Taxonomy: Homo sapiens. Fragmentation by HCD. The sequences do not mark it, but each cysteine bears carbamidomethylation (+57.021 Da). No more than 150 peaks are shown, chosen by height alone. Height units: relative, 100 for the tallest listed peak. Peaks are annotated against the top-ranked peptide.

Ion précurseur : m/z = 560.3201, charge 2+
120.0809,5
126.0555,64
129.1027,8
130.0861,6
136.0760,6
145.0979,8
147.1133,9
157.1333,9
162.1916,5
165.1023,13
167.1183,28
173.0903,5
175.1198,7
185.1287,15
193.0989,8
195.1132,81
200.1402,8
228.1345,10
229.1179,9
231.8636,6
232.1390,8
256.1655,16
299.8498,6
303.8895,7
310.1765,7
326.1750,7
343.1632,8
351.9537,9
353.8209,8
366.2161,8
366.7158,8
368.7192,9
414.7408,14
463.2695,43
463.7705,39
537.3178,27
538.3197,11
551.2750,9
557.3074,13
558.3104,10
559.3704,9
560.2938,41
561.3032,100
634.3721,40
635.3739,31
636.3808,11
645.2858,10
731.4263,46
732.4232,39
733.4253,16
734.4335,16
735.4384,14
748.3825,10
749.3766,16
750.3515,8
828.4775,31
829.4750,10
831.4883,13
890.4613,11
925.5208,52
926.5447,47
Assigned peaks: a2 (167.1183), y1 (175.1198), b2 (195.1132), y7++ (366.2161), y8++ (414.7408), y9++ (463.2695), y9++ M+1 (463.7705), y5 (537.3178), y5 M+1 (538.3197), int(PPPPPA) (557.3074), int(PPPPPA) M+1 (558.3104), y6 (634.3721), y6 M+1 (635.3739), y6 M+2 (636.3808), y7 (731.4263), y7 M+1 (732.4232), y7 M+2 (733.4253), y8 (828.4775), y8 M+1 (829.4750)
Shortlist:
  PPPPPPPPPAR | near certain
Formula: C54H82N14O12
Neutral mass: 1118.626 Da
Order not fixed by the main ion series: P7-A10